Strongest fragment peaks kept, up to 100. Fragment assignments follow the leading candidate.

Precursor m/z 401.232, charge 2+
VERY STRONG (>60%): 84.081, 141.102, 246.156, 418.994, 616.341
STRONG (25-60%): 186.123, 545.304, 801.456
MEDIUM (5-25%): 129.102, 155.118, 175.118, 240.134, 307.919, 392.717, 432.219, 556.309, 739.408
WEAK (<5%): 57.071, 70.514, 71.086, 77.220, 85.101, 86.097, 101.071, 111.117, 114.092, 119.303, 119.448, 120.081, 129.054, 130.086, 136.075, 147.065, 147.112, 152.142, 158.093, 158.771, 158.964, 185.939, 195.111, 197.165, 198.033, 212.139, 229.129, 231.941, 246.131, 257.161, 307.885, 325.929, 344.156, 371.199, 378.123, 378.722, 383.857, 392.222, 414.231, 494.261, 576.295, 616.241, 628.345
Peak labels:
- y1, 175.118
- y2, 246.156
- y4, 432.219
- y5, 545.304
- y6, 616.341
- b1, 186.123
- b2, 257.161
- b5, 556.309
- y1-17, 158.093
- y2-17, 229.129
- y3-17, 344.156
- b2-17, 240.134
- b4-18^2, 212.139
- precursor-18^2, 392.222
- precursor-17^2, 392.717
- precursor, 801.456
- K-17 immonium, 84.081
- L/I immonium, 86.097
Interpretation: [Carbamidomethyl]-KAIADAR
Estimated probability: 0.50
Next best: K[Carbamidomethyl]AIADAR 0.40
These differ only in where the modification sits.
Protein match: Tetratricopeptide repeat-containing protein (SAMN05444388_105333, A0A1M5PDG3); Location: 252-258; Taxon: Flavobacterium johnsoniae

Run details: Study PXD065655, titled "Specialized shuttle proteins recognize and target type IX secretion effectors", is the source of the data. The specimen is from Flavobacterium johnsoniae. The enzyme used for digestion was trypsin. The measurements were made on Q Exactive Plus. Note that fragments of known charge are reported as if singly charged.